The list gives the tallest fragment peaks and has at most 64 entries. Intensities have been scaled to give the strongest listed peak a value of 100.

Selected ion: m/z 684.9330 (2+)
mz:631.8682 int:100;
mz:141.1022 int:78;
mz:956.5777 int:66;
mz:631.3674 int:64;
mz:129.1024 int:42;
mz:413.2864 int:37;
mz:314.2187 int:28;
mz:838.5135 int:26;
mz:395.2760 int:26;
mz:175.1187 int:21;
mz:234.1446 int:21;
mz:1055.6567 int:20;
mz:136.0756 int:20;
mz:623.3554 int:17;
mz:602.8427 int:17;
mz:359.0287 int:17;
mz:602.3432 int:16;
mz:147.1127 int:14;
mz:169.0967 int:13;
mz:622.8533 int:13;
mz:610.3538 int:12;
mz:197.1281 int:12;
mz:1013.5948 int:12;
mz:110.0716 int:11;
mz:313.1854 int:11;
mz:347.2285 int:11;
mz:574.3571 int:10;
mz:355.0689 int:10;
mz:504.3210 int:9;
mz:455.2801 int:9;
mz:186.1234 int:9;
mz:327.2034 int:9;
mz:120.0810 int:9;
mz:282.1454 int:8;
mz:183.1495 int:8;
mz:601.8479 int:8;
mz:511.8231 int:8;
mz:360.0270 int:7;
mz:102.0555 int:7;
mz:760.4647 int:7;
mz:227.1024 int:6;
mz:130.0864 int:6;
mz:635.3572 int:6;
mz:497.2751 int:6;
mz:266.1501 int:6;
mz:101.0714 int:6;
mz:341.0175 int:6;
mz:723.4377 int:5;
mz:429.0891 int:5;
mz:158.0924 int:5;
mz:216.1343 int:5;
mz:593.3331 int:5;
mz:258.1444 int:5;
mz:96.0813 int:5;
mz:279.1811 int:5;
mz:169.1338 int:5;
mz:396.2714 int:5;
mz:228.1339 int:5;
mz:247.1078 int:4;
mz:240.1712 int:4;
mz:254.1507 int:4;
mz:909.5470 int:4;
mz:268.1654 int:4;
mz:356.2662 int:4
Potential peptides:
1. [Carbamidomethyl]-KKVPVSVNLLSK (confidence 0.50)
2. K[Carbamidomethyl]KVPVSVNLLSK (confidence 0.30)
3. KK[Carbamidomethyl]VPVSVNLLSK (confidence 0.10)
Protein: Ribosomal L1 domain-containing protein 1 (RSL1D1, O76021) | Residues: 177-188
Ions assigned (best match): 129.1024 y(1)-18 | 130.0864 y(1)-17 | 147.1127 y(1) | 186.1234 b(1) | 216.1343 y(2)-18 | 234.1446 y(2) | 314.2187 b(2) | 327.2034 internal VNL | 347.2285 y(3) | 395.2760 b(3)-18 | 413.2864 b(3) | 455.2801 b(8)(2+) | 497.2751 internal PVSVN | 511.8231 b(9)(2+) | 574.3571 y(5) | 610.3538 internal PVSVNL | 760.4647 y(7) | 909.5470 b(8) | 956.5777 y(9) | 1055.6567 y(10)

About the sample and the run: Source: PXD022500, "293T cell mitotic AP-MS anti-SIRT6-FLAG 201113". Material from Homo sapiens was analysed. Sample details: strain: HEK293T; material: cells; treatment: paclitaxel (mitotic arrest); time: mitosis; medium: DMEM with 10% fetal bovine serum; extract: anti-FLAG immunoprecipitation, in-gel digest. Enzyme used for proteolysis: trypsin. Mass spectrometer: Q Exactive HF. Fragmentation method: HCD.